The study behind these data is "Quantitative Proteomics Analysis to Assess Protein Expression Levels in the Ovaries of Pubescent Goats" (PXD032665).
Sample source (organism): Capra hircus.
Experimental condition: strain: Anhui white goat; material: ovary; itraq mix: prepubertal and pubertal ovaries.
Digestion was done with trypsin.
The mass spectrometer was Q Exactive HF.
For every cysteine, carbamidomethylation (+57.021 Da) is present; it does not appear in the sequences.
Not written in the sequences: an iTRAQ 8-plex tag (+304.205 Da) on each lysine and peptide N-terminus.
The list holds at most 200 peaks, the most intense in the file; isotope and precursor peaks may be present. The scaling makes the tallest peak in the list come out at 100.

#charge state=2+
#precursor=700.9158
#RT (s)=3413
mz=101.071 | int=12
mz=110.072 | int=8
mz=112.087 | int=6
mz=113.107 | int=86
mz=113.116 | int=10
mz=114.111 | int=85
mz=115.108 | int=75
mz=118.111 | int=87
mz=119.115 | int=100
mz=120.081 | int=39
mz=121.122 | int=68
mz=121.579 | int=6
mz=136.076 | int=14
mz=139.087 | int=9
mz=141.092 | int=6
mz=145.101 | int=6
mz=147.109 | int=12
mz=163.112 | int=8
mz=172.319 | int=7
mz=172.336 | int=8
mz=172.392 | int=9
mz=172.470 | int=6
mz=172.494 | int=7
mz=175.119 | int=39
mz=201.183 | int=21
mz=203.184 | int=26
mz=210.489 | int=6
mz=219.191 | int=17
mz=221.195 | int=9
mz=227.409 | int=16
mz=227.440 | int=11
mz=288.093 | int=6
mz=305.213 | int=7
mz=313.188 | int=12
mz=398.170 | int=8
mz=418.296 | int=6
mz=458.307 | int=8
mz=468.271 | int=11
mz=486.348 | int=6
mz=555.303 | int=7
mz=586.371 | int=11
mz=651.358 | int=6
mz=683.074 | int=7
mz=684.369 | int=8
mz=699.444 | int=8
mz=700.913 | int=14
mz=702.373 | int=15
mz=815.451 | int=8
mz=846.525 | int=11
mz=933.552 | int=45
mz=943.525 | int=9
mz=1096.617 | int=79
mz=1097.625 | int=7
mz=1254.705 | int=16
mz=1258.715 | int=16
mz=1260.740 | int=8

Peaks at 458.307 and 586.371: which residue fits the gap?
Gap of 128.064 observed, consistent with residue mass 128.059 for glutamine (Q).

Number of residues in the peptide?
It has 9 residues.

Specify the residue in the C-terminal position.
Arginine, R.

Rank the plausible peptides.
{"YSFIQALVR": "fairly confident, 95%"}

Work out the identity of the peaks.
119.115: tag reporter | 118.111: tag reporter | 113.107: tag reporter | 114.111: tag reporter | 115.108: tag reporter | 121.122: tag reporter | 933.552: y8 | 175.119: y1 | 136.076: immonium Y | 700.913: parent(2+) | 313.188: internal IQA | 101.071: immonium Q | 468.271: b1 | 846.525: y7 | 586.371: y5 | 113.116: tag reporter | 943.525: b5 | 815.451: b4 | 458.307: y4 | 684.369: b3-H2O | 555.303: b2 | 305.213: intact tag | 112.087: immonium R-NH3

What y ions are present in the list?
y1, y4, y5, y7 and y8.

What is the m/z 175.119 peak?
What appears at m/z 175.119 is y1, namely the last residue (R), charge 1+.

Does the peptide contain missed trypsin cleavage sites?
None.

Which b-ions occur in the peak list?
b1, b2, b4 and b5.